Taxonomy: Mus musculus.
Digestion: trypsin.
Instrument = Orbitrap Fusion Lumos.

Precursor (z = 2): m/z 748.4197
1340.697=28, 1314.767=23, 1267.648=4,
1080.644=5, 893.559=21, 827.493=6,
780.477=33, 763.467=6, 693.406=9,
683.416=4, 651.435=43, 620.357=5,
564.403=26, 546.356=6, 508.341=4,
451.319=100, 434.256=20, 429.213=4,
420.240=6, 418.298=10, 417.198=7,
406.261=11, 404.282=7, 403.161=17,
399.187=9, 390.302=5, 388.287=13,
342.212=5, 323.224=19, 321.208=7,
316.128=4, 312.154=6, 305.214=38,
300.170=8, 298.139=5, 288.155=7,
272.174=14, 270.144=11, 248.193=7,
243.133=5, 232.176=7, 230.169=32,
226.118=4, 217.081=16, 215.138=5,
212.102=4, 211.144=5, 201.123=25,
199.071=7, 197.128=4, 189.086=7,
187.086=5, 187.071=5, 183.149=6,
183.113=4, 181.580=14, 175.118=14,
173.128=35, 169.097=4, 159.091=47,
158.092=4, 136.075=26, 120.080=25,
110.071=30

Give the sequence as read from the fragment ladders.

Precursor record: m/z 748.4197 | charge 2+ | neutral mass 1494.825 Da.

y series, read from the C-terminus, beginning at water plus a proton (19.018):
y1 451.319: +432.301 = K(+304.21)
y2 564.403: +113.084 = L/I
y3 651.435: +87.032 = S
y4 780.477: +129.042 = E
y5 893.559: +113.082 = L/I
Subtracting the last y ion from MH+: 602.27 = residues not identified by this step

b series, read from the N-terminus, starting from a proton (1.007):
b2 201.123: +200.116 = tentatively L/I + S, or T + V, order unknown
b3 288.155: +87.032 = S
b4 417.198: +129.043 = E

Across the two ladders, b 417.198 to the complement of y 893.559: 186.08 = W

The steps fix <gap 200.116>SEWLESLK[+304.2071], where a mass stands for residues that they leave open. L stands for leucine or isoleucine, which have the same mass.

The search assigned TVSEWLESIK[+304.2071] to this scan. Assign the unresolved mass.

The gap of 200.116 is TV, calculated 200.116.
Total: 1494.825 Da calculated, 1494.825 Da from the precursor.

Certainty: confident, 99%
Annotation:
| m/z | ion |
|---|---|
| 159.091 | imm(W) |
| 173.128 | a2 |
| 183.113 | b2-H2O |
| 189.086 | int. SE-CO |
| 199.071 | int. SE-H2O |
| 201.123 | b2 |
| 215.138 | int. LE-CO |
| 217.081 | int. SE |
| 243.133 | int. LE |
| 270.144 | b3-H2O |
| 272.174 | int. WL-CO |
| 288.155 | b3 |
| 300.170 | int. WL |
| 305.214 | cleaved tag |
| 316.128 | int. EW |
| 399.187 | b4-H2O |
| 403.161 | int. SEW |
| 417.198 | b4 |
| 429.213 | int. EWL |
| 451.319 | y1 |
| 564.403 | y2 |
| 651.435 | y3 |
| 780.477 | y4 |
| 893.559 | y5 |